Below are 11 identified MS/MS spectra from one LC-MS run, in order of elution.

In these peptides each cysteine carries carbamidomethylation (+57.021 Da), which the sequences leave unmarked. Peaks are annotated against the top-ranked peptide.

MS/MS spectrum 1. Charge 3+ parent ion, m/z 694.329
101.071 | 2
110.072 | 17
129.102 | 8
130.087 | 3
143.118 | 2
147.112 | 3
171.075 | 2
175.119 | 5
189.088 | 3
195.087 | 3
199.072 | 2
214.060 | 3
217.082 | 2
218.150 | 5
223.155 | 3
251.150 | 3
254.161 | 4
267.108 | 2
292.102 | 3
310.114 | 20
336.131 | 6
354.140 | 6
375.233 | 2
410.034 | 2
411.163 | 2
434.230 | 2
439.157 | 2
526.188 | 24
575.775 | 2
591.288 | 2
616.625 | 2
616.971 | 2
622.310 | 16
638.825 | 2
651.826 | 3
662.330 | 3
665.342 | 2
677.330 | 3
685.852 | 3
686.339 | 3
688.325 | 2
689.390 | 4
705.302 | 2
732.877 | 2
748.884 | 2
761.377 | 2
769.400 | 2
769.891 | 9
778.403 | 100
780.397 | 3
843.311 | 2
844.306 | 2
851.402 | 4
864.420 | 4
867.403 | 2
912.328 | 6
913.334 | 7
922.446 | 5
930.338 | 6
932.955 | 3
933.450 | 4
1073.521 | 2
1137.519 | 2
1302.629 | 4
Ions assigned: {"175.12": "y1", "375.23": "y3", "689.39": "y6", "651.83": "y11++", "778.40": "y13++", "864.42": "y15++", "932.96": "y16++", "622.31": "y16+++", "217.08": "b2", "354.14": "b3", "411.16": "b4", "526.19": "b5", "769.40": "y13-H2O++", "769.89": "y13-NH3++", "199.07": "b2-H2O", "336.13": "b3-H2O", "189.09": "a2", "688.33": "prec-H2O+++", "195.09": "int HG", "254.16": "int PR", "267.11": "int EH", "310.11": "int HGD", "439.16": "int EHGD", "110.07": "Imm-H", "933.45": "y16++ 13C"}
Proposed peptides: {"SEHGDPRPCLNEGKEVTR": "strong"}
Precursor neutral mass: 2079.965 Da

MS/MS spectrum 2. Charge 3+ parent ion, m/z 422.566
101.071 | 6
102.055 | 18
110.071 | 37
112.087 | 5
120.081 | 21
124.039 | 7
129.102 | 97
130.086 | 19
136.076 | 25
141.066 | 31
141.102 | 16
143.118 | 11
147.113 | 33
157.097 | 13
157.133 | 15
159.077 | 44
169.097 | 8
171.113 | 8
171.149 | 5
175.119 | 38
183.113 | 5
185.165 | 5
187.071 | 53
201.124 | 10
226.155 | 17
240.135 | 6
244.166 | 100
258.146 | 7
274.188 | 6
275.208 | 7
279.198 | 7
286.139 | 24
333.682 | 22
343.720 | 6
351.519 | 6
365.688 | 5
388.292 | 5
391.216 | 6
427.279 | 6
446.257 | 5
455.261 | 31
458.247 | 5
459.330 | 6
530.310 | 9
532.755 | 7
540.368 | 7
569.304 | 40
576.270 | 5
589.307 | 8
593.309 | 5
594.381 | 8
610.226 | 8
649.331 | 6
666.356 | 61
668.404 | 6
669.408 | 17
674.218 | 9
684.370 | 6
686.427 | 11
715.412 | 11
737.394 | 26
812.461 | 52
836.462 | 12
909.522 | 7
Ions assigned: {"147.11": "y1", "244.17": "y2", "715.41": "y6", "812.46": "y7", "909.52": "y8", "455.26": "y8++", "187.07": "b2", "286.14": "b3", "129.10": "y1-H2O", "130.09": "y1-NH3", "226.16": "y2-H2O", "446.26": "y8-H2O++", "159.08": "a2", "569.30": "int PTVRD", "666.36": "int PPTVRD", "102.06": "Imm-E", "112.09": "Imm-R-NH3"}
Proposed peptides: {"GEVAPPTVRDPK": "very strong"}
Precursor neutral mass: 1264.676 Da

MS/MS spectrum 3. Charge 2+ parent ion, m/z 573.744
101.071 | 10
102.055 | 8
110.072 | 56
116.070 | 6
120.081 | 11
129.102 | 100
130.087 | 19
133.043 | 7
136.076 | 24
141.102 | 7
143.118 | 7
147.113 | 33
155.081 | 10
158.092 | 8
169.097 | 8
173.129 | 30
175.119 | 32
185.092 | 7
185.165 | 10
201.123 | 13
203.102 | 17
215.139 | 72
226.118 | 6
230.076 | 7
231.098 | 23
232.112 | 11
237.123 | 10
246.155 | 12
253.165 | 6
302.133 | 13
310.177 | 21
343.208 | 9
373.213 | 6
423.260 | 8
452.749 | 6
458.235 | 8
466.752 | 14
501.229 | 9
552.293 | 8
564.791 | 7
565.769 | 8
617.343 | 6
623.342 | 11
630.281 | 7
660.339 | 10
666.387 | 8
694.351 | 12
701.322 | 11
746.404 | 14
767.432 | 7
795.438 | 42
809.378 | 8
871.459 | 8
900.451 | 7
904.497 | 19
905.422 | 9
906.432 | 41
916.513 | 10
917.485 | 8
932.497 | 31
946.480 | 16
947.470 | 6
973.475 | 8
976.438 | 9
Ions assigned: {"147.11": "y1", "310.18": "y2", "423.26": "y3", "623.34": "y5", "230.08": "b2", "129.10": "y1-H2O", "130.09": "y1-NH3", "102.06": "Imm-E", "136.08": "Imm-Y"}
Proposed peptides: {"DNM(+15.99)M(+15.99)AEIYK": "strong"}
Precursor neutral mass: 1145.473 Da

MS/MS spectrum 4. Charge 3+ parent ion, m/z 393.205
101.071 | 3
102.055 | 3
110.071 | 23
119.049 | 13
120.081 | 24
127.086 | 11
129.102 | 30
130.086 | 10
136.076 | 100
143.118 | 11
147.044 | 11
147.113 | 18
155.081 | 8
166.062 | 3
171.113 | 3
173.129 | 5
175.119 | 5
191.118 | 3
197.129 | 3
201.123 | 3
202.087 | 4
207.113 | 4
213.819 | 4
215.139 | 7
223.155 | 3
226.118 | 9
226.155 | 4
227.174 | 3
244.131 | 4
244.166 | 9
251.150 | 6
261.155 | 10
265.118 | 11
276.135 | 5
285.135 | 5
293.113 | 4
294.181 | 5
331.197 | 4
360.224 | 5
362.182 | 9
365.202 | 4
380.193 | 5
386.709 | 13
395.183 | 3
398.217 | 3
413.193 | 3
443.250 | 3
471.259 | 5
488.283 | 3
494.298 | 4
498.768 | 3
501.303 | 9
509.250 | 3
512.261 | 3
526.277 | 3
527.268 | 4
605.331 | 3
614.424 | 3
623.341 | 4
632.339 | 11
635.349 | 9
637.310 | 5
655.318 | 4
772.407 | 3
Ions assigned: {"147.11": "y1", "261.16": "y2", "360.22": "y3", "488.28": "y4", "635.35": "y5", "772.41": "y6", "386.71": "y6++", "443.25": "y7++", "293.11": "b2", "129.10": "y1-H2O", "130.09": "y1-NH3", "244.13": "y2-NH3", "471.26": "y4-NH3", "498.77": "y8-H2O++", "265.12": "a2", "223.16": "int LH-CO", "251.15": "int LH", "276.14": "int FQ", "285.14": "int HF", "362.18": "int ELH-H2O", "380.19": "int ELH", "398.22": "int LHF", "413.19": "int HFQ", "512.26": "int HFQV", "526.28": "int LHFQ", "101.07": "Imm-Q", "102.06": "Imm-E", "110.07": "Imm-H", "120.08": "Imm-F", "136.08": "Imm-Y"}
Proposed peptides: {"YELHFQVNK": "very strong"}
Precursor neutral mass: 1176.593 Da

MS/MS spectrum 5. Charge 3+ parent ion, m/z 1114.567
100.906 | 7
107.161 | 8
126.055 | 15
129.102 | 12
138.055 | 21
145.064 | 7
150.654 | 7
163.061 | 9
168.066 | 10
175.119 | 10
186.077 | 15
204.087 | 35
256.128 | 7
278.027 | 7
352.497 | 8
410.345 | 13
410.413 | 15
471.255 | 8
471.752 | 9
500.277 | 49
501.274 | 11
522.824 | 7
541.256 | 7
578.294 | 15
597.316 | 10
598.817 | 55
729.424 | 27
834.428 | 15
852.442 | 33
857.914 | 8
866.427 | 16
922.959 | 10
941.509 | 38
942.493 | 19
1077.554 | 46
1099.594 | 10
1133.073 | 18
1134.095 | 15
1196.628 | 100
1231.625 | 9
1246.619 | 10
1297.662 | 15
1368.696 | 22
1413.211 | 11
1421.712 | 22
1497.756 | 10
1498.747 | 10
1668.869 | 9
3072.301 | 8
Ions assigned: {"175.12": "y1", "729.42": "y6", "941.51": "y8", "471.26": "y8++", "1099.59": "y10", "1196.63": "y11", "598.82": "y11++", "1297.66": "y12", "1368.70": "y13", "1497.76": "y14", "834.43": "y16++", "1133.07": "y23++", "500.28": "b4", "597.32": "b5", "852.44": "b8", "1077.55": "b10", "1231.63": "b12", "866.43": "b18++", "922.96": "b19++", "1421.71": "b29++", "1498.75": "b15-H2O", "857.91": "b18-NH3++", "1413.21": "b29-NH3++", "256.13": "int PGT", "578.29": "int PPGTPQ"}
Proposed peptides: {"KIEEPPGTPQPGPSTSAGIEATPGTPDTKPVER": "very strong"}
Precursor neutral mass: 3340.679 Da

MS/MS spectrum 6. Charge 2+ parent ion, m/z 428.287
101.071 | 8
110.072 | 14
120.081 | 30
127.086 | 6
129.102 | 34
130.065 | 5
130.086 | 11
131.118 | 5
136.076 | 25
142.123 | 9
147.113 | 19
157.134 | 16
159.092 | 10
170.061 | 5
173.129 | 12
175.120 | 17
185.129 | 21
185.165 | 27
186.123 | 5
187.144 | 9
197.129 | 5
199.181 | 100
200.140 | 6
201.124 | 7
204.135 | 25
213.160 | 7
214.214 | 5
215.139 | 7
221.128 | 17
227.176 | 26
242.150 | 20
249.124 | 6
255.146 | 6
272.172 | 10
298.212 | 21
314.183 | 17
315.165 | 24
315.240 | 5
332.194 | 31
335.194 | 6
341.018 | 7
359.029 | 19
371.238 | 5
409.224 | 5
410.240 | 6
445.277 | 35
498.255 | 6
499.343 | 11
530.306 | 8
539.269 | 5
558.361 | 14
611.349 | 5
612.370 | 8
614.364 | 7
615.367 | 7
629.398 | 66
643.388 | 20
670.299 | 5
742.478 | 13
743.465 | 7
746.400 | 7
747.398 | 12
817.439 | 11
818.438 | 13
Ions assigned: {"147.11": "y1", "204.14": "y2", "332.19": "y3", "445.28": "y4", "558.36": "y5", "629.40": "y6", "742.48": "y7", "227.18": "b2", "298.21": "b3", "129.10": "y1-H2O", "130.09": "y1-NH3", "186.12": "y2-H2O", "314.18": "y3-H2O", "315.17": "y3-NH3", "612.37": "y6-NH3", "199.18": "a2", "157.13": "int IA-CO", "185.13": "int IA", "242.15": "int IQ", "101.07": "Imm-Q"}
Proposed peptides: {"LIAIIQGK": "very strong"}
Precursor neutral mass: 854.559 Da

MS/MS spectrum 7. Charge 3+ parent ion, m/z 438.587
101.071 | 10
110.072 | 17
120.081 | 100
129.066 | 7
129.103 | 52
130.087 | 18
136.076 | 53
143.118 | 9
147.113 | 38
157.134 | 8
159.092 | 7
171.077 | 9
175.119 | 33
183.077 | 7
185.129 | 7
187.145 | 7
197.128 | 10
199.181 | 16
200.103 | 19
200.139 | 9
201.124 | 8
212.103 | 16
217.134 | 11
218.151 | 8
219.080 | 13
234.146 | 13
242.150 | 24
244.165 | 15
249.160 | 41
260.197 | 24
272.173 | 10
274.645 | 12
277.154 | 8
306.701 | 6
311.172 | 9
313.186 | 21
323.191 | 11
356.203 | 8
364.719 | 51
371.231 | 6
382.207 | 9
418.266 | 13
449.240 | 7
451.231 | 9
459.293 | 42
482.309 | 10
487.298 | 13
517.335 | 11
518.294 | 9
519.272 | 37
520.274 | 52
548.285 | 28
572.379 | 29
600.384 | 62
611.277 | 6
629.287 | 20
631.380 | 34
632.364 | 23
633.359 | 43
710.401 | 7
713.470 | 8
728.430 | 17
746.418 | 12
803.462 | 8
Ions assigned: {"147.11": "y1", "260.20": "y2", "459.29": "y4", "572.38": "y5", "200.14": "b2", "629.29": "b6", "129.10": "y1-H2O", "130.09": "y1-NH3", "371.23": "y3-NH3", "311.17": "b3-NH3", "382.21": "b4-NH3", "611.28": "b6-H2O", "519.27": "b10-NH3++", "101.07": "Imm-Q"}
Proposed peptides: {"AKQADDIIAQLK": "very strong"}
Precursor neutral mass: 1312.739 Da

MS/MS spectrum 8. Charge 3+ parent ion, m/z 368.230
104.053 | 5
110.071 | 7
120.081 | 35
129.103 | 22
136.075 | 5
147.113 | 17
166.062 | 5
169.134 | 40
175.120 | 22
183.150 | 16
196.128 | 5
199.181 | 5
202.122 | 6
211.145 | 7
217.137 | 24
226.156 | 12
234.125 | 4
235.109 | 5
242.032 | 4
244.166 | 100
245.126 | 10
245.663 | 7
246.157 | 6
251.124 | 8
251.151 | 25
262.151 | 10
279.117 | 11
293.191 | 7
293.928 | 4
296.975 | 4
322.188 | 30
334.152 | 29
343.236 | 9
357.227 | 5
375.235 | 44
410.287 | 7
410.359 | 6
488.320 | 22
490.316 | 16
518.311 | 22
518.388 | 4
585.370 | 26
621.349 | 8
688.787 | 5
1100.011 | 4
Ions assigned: {"175.12": "y1", "262.15": "y2", "375.24": "y3", "488.32": "y4", "585.37": "y5", "293.19": "y5++", "251.15": "b2", "322.19": "b3", "518.31": "b5", "245.13": "y2-NH3", "357.23": "y3-H2O", "490.32": "a5", "110.07": "Imm-H"}
Proposed peptides: {"LHAPVPILSR": "very strong"}
Precursor neutral mass: 1101.668 Da

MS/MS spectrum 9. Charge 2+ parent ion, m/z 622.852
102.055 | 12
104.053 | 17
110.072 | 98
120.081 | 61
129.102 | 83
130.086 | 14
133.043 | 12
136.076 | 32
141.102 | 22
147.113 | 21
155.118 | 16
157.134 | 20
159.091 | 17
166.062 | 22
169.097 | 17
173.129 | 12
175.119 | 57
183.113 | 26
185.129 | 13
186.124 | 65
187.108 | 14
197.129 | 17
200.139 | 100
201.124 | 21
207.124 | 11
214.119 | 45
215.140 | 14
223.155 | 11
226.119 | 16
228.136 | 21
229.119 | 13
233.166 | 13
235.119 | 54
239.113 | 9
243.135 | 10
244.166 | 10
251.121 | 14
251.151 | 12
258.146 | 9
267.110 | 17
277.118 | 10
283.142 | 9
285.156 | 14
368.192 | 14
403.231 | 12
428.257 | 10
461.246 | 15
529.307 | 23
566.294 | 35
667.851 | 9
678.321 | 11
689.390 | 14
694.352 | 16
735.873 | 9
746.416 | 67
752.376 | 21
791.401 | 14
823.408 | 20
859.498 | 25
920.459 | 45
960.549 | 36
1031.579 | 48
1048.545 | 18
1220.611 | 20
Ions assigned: {"175.12": "y1", "689.39": "y7", "746.42": "y8", "859.50": "y9", "960.55": "y10", "1031.58": "y11", "214.12": "b2", "285.16": "b3", "368.19": "b4-H2O", "186.12": "a2", "228.14": "int LGG", "258.15": "int GSI"}
Proposed peptides: {"NVATLGGSILSGR": "very strong"}
Precursor neutral mass: 1243.689 Da

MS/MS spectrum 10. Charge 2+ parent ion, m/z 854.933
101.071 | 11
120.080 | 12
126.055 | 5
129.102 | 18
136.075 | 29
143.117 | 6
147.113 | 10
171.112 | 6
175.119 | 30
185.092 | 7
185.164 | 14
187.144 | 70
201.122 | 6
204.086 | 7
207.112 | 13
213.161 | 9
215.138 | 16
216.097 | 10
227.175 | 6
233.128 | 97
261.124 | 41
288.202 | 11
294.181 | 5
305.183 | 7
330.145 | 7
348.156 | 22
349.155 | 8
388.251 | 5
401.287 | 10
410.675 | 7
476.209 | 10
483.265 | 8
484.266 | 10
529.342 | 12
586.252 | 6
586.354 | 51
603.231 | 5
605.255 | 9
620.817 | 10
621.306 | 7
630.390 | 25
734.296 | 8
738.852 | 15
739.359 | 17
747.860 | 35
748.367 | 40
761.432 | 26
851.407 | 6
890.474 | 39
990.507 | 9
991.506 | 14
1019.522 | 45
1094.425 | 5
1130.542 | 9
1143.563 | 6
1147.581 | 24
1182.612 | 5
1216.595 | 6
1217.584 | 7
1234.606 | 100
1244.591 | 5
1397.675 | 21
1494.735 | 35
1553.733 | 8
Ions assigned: {"175.12": "y1", "288.20": "y2", "401.29": "y3", "529.34": "y4", "630.39": "y5", "761.43": "y6", "890.47": "y7", "1019.52": "y8", "1147.58": "y9", "1234.61": "y10", "1397.68": "y11", "1494.74": "y12", "747.86": "y12++", "215.14": "b2", "1130.54": "y9-NH3", "1216.60": "y10-H2O", "1217.58": "y10-NH3", "738.85": "y12-H2O++", "739.36": "y12-NH3++", "294.18": "b3-H2O", "187.14": "a2", "216.10": "int SQ", "227.18": "int IL", "233.13": "int PY-CO", "261.12": "int PY", "330.15": "int PYS-H2O", "348.16": "int PYS", "476.21": "int PYSQ", "605.26": "int PYSQE", "734.30": "int PYSQEE", "101.07": "Imm-Q", "136.08": "Imm-Y", "748.37": "y12++ 13C"}
Proposed peptides: {"TLPYSQEEMTQILR": "very strong"}
Precursor neutral mass: 1707.851 Da

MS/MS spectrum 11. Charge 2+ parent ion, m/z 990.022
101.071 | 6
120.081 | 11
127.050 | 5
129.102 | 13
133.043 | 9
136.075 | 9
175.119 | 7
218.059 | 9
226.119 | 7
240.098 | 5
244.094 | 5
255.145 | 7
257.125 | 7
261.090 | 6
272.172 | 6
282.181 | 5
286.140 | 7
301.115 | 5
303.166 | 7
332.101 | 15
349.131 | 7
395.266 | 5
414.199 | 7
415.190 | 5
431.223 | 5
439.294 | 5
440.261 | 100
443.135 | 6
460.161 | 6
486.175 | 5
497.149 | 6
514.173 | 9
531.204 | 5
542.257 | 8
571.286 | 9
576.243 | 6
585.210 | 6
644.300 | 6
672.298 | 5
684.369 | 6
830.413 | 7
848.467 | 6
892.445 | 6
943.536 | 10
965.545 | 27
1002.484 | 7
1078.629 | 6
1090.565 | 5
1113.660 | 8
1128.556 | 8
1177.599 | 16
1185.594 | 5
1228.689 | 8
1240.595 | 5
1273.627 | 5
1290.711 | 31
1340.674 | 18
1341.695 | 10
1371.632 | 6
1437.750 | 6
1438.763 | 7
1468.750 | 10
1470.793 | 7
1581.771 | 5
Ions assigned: {"571.29": "y4", "684.37": "y5", "965.55": "y8", "1078.63": "y9", "1290.71": "y11", "286.14": "b3", "414.20": "b4", "542.26": "b5", "129.10": "y1-H2O", "672.30": "b6-NH3", "282.18": "int IPA", "301.12": "int GDQ", "395.27": "int IPAL", "101.07": "Imm-Q", "120.08": "Imm-F", "136.08": "Imm-Y"}
Proposed peptides: {"IGDQQFPDIPALLNFYK": "very strong"}
Precursor neutral mass: 1978.029 Da
Likely also present: CGNQAAIMELDDALKYSFLQFDPAPR, 3+, precursor 990.82. Ions: y1 175.12, b2 218.06, y2 272.17, b3 332.10, y4 440.26, b4 460.16, y7 830.41, y9 1090.57, y10 1177.60, y12 1468.75

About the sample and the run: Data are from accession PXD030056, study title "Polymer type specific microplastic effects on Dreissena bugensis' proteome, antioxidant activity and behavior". The sample comes from Dreissena rostriformis bugensis. Quagga mussels (Dreissena bugensis) were exposed for nine days to microplastic particles of polyamide, polyethylene terephthalate, polystyrene or polylactic acid, or to ground mussel shell as a natural particle control. Behaviour, antioxidant enzyme activity and the digestive gland proteome were compared between exposure groups. Sample conditions: material: digestive gland. Proteolysis was carried out with trypsin. The instrument in this experiment was Q Exactive HF-X.